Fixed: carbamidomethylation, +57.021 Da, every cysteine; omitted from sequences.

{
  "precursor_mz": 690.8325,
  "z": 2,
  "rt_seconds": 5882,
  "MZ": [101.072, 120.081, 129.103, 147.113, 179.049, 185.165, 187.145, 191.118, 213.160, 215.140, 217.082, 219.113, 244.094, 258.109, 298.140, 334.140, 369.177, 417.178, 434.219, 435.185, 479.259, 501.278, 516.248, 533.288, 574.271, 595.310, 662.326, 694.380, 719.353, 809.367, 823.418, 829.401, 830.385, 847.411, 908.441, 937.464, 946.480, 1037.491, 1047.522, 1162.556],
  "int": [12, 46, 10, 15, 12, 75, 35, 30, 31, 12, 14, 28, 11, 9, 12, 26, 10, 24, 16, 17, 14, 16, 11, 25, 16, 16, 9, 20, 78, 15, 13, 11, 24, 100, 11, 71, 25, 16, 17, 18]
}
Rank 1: FADTVQGEVRVC (99%)
Modified residues: only the fixed ones
Monoisotopic mass: 1379.6503 Da
Precursor mass error: +0.1 ppm
Share of listed intensity explained: 55%
Taxon: Homo sapiens
Precursor neutral mass: 1379.650 Da
Residues whose order the peaks leave open: F1-A2, G7-E8, R10-V11
Matched peaks: y1 = 179.05, y3 = 434.22, y4 = 533.29, y6 = 719.35, y7 = 847.41, y8 = 946.48, y9 = 1047.52, y10 = 1162.56, b2 = 219.11, b3 = 334.14, b4 = 435.19, y7-H2O = 829.40, y7-NH3 = 830.39, b4-H2O = 417.18, b5-H2O = 516.25, a2 = 191.12, internal DT = 217.08, immonium Q = 101.07, immonium F = 120.08

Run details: The material is from Homo sapiens. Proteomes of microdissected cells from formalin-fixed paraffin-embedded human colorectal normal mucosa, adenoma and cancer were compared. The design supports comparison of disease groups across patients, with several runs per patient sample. Recorded for this sample: material: colorectal tissue, microdissected cells (FFPE); clinical group: adenoma. Frag. method: HCD.